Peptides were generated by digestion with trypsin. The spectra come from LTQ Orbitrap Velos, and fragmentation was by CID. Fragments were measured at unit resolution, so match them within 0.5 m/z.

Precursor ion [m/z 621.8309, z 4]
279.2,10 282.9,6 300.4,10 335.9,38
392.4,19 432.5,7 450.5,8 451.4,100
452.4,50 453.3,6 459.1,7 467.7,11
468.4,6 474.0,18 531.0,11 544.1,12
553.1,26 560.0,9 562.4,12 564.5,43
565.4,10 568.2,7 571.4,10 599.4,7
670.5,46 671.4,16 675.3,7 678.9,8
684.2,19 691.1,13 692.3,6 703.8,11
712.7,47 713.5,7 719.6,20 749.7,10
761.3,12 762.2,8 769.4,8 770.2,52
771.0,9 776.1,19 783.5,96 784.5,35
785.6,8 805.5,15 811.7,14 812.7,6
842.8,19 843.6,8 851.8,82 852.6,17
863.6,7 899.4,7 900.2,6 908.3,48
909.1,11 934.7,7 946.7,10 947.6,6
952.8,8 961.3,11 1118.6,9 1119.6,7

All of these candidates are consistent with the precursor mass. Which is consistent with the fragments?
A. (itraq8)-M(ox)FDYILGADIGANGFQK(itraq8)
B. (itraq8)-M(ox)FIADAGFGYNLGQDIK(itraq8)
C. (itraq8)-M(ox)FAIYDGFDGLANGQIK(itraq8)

Which one? C, (itraq8)-M(ox)FAIYDGFDGLANGQIK(itraq8).

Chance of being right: 0.99
Labelled peaks:
282.9: y2^2
300.4: b2^2
335.9: b3^2
392.4: b4^2
432.5: y5^2
451.4: y1
474.0: b5^2
553.1: y8^2
560.0: b7^2
564.5: y2
565.4: y2 iso1
571.4: a2
599.4: b2
670.5: b3
671.4: b3 iso1
684.2: y10^2
691.1: b9^2
712.7: y11^2
719.6: b10^2
749.7: y4
770.2: y12^2
776.1: b11^2
783.5: b4
784.5: b4 iso1
811.7: b12^2
851.8: y13^2
863.6: y5
908.3: y14^2
934.7: y6
946.7: b5
947.6: b5 iso1
961.3: b15^2
1118.6: b7
1119.6: b7 iso1